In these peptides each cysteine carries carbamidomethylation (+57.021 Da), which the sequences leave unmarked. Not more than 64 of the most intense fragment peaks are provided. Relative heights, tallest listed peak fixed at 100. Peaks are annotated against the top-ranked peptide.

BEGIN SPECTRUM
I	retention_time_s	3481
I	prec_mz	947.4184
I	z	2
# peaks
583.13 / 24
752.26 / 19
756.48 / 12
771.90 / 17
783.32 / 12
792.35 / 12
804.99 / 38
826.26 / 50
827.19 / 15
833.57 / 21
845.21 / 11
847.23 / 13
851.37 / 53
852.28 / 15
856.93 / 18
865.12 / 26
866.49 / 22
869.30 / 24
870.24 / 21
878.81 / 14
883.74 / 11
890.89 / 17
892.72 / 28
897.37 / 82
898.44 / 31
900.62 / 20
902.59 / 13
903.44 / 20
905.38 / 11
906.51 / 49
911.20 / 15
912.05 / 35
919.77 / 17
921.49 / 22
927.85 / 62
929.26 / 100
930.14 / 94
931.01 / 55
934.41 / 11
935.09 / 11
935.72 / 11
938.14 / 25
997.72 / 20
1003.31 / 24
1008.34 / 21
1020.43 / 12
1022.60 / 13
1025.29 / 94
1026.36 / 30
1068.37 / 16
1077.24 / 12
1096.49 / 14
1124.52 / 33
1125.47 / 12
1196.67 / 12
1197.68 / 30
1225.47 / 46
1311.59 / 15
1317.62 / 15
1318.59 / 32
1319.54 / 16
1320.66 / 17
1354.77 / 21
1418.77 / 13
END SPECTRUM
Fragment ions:
y4: 583.13
y6: 826.26
y7: 897.37
y8: 1025.29
y9: 1124.52
y10: 1225.47
y13^2: 771.90
b8: 869.30
b10: 1068.37
b12: 1311.59
y8-NH3: 1008.34
b7-H2O: 752.26
b8-H2O: 851.37
y6 isotope: 827.19
b8-H2O isotope: 852.28
y7 isotope: 898.44
y8 isotope: 1026.36
y9 isotope: 1125.47
Best match: GFFTSETVQANECFEK (firm)
Formula: C83H120N20O29S
Intensity explained: 35%
Backbone bonds with an ion: 7 of 15
Precursor neutral mass: 1892.822 Da
Order not fixed by the main ion series: G1-F3, T4-E6, N11-E12, C13-K16

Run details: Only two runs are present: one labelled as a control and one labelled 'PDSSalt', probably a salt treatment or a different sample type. Proteolytic enzyme: trypsin. Precursors were fragmented using CID. Expect fragment mass errors of up to 0.5 m/z.